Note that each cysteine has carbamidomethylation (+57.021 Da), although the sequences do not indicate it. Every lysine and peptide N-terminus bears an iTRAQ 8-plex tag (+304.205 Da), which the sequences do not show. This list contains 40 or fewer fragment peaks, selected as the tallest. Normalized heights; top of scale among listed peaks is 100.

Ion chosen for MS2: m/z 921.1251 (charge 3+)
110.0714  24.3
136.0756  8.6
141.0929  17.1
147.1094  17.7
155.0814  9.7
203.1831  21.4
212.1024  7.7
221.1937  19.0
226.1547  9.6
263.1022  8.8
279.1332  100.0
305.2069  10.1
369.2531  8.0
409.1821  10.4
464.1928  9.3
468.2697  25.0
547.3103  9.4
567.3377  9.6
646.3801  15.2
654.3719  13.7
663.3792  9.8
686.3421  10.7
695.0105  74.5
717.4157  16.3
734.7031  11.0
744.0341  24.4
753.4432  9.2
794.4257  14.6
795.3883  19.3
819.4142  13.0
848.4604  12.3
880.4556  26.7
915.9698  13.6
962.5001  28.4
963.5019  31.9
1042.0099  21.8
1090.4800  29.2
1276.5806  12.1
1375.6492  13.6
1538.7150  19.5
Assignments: y2 = 279.1332; b1(2+) = 369.2531; b9(2+) = 663.3792; b11(2+) = 794.4257; b13(2+) = 880.4556; b14(2+) = 915.9698; b16(2+) = 1042.0099; b9-H2O(2+) = 654.3719; imm. H = 110.0714; imm. Y = 136.0756
Likeliest peptide: KGTGSGGTAFDGDAHDFPGVPY [90%]
Modifications: only the fixed ones | Chemical formula: C109[13C]14H181N31[15N]2O39 | Explained intensity: 31% | Cleavages seen: 7 of 21 | Neutral mass: 2760.353 Da | Specificity: one end was not made by the enzyme | Order taken from the database: G2-A9, F10-D11, G12-D13, H15-D16, F17-V20, P21-Y22

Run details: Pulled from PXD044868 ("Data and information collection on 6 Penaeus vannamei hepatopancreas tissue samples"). Sample organism: Penaeus vannamei. The peptides come from proteins digested with trypsin. For these measurements the instrument was Q Exactive HF.